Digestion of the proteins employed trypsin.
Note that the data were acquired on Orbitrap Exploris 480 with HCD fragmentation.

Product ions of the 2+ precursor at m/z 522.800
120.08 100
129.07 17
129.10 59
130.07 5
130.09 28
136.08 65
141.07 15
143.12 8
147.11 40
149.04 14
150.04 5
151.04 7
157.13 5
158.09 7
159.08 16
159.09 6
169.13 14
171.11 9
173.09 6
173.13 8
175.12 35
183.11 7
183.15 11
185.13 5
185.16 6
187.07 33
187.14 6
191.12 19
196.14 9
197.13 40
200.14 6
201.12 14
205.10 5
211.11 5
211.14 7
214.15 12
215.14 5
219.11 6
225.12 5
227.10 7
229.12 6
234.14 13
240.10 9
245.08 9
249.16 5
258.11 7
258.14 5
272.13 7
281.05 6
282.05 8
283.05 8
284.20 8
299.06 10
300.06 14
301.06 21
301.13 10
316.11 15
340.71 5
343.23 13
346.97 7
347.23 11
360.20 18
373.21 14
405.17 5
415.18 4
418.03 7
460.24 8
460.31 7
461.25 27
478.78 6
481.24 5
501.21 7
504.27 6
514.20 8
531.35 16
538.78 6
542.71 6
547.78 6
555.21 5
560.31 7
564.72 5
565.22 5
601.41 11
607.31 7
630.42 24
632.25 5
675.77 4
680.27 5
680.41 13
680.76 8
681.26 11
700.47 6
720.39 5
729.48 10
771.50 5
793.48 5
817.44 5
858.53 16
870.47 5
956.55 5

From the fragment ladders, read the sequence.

At charge 2+, a precursor m/z of 522.800 gives a neutral mass of 1043.585 Da.

Stepping through the y ions from the C-terminus, beginning from water plus a proton (19.018):
y1 147.11: +128.09 = K
y2 234.14: +87.03 = S
y3 347.23: +113.09 = L/I
y4 460.31: +113.08 = L/I
y5 531.35: +71.04 = A
y6 630.42: +99.07 = V
y7 729.48: +99.06 = V
y8 858.53: +129.05 = E
From the final y ion to the whole peptide (MH+): 186.06 = a gap that may be W, or A + D, or E + G (this step gives no order)

b series, reading in from the N-terminus, initial value a proton (1.007):
b 187.07: +186.06 = a gap that may be W, or A + D, or E + G (this step gives no order)
b 316.11: +129.04 = E
b 415.18: +99.07 = V

That gives <gap 186.06>EVVALLSK; these steps do not settle the rest. Leu and Ile weigh the same, so both are written L.

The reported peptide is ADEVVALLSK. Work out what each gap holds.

Gap 186.06 -> AD (186.064)
Total: 1043.586 Da calculated, 1043.585 Da from the precursor.

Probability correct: 0.99
Peak assignments: {"129.10": "y1-H2O", "147.11": "y1", "187.07": "b2", "130.09": "y1-NH3", "630.42": "y6", "858.53": "y8", "531.35": "y5", "159.08": "a2", "316.11": "b3", "234.14": "y2", "347.23": "y3", "729.48": "y7", "460.31": "y4", "415.18": "b4"}
Probably co-isolated: YHAEFTPLFSPEK (3+, m/z 522.59): b2 301.13, y3 373.21, y4 460.24, b4 501.21, y6 720.39, y7 817.44